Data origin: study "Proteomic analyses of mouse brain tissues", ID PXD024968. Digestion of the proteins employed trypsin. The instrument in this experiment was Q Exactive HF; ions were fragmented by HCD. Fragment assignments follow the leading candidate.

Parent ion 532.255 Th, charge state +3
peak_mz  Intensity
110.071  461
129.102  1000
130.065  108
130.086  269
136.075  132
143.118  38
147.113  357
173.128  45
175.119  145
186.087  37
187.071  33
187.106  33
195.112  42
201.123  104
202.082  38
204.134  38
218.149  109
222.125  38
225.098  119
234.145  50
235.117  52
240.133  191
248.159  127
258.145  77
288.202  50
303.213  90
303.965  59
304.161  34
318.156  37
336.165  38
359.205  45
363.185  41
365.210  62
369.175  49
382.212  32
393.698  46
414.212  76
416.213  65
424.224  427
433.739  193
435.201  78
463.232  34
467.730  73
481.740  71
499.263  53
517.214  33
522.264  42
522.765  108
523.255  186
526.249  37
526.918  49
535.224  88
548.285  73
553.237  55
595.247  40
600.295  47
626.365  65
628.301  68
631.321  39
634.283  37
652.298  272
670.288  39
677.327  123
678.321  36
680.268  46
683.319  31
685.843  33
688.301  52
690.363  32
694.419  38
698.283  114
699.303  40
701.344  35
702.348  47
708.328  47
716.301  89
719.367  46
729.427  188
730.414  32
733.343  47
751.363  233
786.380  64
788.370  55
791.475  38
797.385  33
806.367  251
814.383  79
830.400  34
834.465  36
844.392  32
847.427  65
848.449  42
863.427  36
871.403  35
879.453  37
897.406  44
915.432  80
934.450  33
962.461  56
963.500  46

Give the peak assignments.
147.113 -> y1+ +K; 363.185 -> y3+ +SE; 652.298 -> y6+ +GTM; 751.363 -> y7+ +V; 879.453 -> y8+ +K; 685.843 -> y13++; 225.098 -> b2+ +HS; 553.237 -> b6+; 716.301 -> b7+ +Y; 844.392 -> b8+ +K; 129.102 -> y1-H2O+; 130.086 -> y1-NH3+; 258.145 -> y2-H2O+; 634.283 -> y6-H2O+; 733.343 -> y7-H2O+; 600.295 -> y11-NH3++; 677.327 -> y13-NH3++; 535.224 -> b6-H2O+; 698.283 -> b7-H2O+; 463.232 -> b9-H2O++; 688.301 -> a7+; 526.249 -> parent-H2O+++; 110.071 -> imm(H); 136.075 -> imm(Y)

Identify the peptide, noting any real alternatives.
  HSGPSSYKVGTMSEK [99%]
Probably co-isolated: VDQREWTK, charge 2, m/z 531.27; its peaks: 248.159 -> y2+; 499.263 -> b4+; 628.301 -> b5+; 814.383 -> b6+; 915.432 -> b7+; 962.461 -> y7+